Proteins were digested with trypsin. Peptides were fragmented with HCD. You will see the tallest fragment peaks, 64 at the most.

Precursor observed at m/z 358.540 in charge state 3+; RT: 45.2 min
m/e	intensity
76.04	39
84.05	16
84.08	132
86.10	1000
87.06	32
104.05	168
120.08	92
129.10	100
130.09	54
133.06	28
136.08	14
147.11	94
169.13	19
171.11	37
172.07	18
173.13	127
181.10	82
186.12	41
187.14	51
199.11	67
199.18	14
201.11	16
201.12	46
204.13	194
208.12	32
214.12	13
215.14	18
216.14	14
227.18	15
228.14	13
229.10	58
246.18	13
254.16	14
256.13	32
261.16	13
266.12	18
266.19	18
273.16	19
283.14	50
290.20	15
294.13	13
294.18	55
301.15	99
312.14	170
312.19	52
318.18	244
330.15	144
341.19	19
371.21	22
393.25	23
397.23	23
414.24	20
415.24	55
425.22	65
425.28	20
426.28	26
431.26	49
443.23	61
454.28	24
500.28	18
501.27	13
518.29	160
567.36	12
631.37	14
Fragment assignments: imm(K-NH3) (84.08), imm(L/I) (86.10), imm(N) (87.06), imm(M) (104.05), y1-H2O (129.10), y1-NH3 (130.09), y1 (147.11), internal-PT-CO (171.11), internal-NG (172.07), internal-LS-CO (173.13), internal-PT-H2O (181.10), y2-H2O (186.12), internal-TI-CO (187.14), internal-PT (199.11), internal-IL-CO (199.18), a2 (201.11), internal-LS (201.12), y2 (204.13), internal-TI (215.14), y4^2+ (216.14), internal-IL (227.18), internal-IN (228.14), b2 (229.10), internal-PTI-H2O (294.18), y3-NH3 (301.15), b3-H2O (312.14), internal-PTI (312.19), y3 (318.18), b3 (330.15), y4-NH3 (414.24), a4 (415.24), b4-H2O (425.22), internal-PTIL (425.28), y4 (431.26), b4 (443.23), y5-H2O (500.28), y5 (518.29), y6 (631.37)
Top hit: MPTILSINGK
Probability: 0.99
Mods: none | Share of listed intensity explained: 85% | Cleavages seen: 8 of 9 | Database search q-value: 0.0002 | Observed mass: 1072.598 Da | Order not shown by the fragments: M1-P2